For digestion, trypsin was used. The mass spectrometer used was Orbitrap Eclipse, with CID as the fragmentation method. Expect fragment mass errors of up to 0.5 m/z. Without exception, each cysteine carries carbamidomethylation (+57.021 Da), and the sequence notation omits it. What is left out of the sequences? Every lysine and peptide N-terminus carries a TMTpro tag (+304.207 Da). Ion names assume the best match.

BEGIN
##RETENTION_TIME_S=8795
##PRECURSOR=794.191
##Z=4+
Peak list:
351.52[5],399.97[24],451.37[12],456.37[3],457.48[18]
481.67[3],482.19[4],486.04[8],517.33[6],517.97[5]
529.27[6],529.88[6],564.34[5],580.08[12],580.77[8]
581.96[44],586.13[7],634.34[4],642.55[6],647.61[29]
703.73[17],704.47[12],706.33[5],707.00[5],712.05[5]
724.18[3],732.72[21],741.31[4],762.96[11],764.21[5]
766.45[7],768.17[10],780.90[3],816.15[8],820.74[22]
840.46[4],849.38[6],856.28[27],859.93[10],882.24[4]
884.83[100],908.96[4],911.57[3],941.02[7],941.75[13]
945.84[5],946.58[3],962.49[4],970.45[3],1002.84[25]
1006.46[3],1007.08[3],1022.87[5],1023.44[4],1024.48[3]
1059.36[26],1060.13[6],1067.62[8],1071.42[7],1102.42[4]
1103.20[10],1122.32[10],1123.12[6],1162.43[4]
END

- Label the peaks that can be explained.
  451.37 y1, 399.97 y4 2+, 457.48 y5 2+, 970.45 y6, 486.04 y6 2+, 762.96 y11 2+, 820.74 y12 2+, 856.28 y13 2+, 884.83 y14 2+, 941.02 y15 2+, 849.38 b6, 962.49 b7, 581.96 b9 2+, 647.61 b10 2+, 732.72 b12 2+, 768.17 b13 2+, 1002.84 b17 2+, 1059.36 b18 2+, 1122.32 b20-H2O 2+

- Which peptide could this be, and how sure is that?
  {"VTSEGALAEMLGADLQILSGDPHLK": "very strong, 99%"}

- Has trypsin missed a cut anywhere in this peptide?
  Count: 0.

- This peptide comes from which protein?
  Retinol-binding protein 3 (Rbp3, P49194), residues 973 to 997.

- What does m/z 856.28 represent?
  The peak at m/z 856.28 is the ion y13 2+, which here means the last 13 residues (ADLQILSGDPHLK), charge 2+.

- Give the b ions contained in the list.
  b6, b7, b9, b10, b12, b13, b17 and b18.